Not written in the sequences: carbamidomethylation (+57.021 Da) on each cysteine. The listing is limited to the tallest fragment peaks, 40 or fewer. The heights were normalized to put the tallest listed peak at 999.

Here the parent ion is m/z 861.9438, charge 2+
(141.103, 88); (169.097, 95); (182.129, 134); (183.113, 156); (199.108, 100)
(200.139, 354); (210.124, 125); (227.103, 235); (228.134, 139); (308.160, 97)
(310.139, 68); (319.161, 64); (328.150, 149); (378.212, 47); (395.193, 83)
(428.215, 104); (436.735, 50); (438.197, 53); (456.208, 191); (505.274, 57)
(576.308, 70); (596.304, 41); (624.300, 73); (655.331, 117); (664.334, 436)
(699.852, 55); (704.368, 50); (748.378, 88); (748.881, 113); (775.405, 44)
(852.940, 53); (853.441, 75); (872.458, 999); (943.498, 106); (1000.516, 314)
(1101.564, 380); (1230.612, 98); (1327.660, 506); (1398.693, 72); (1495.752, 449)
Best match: QVPAPETGAPAQATGATR
ID confidence: 0.99
Could also be: nothing close
Molecular formula: C72H119N23O26 | Share of listed intensity explained: 92% | Cleavages seen: 12 of 17 | Precursor neutral mass: 1721.873 Da | Residues the ladder does not order: Q1-V2, T14-R18
Peak assignments:
mz,ion
141.103,int. PA-CO
169.097,int. PA
199.108,int. PE-CO
200.139,a2+
210.124,b2-H2O+
227.103,int. PE
228.134,b2+
308.160,b3-NH3+
310.139,int. PET-H2O
328.150,int. PET
378.212,b4-H2O+
395.193,int. PAPE
428.215,y9-NH3++
436.735,y9++
456.208,int. PETGA
505.274,y5+
576.308,y6+
655.331,y14-H2O++
664.334,y14++
699.852,y15++
704.368,y7+
748.378,y16++
748.881,y16++ M+1
775.405,y8+
852.940,p-H2O++
853.441,p-H2O++ M+1
872.458,y9+
943.498,y10+
1000.516,y11+
1101.564,y12+
1230.612,y13+
1327.660,y14+
1398.693,y15+
1495.752,y16+

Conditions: The specimen is from Moorella thermoacetica ATCC 39073. Experimental condition: strain: ATCC 39073. Cleavage enzyme: trypsin. The instrument in this experiment was Orbitrap Fusion Lumos; ions were fragmented by HCD.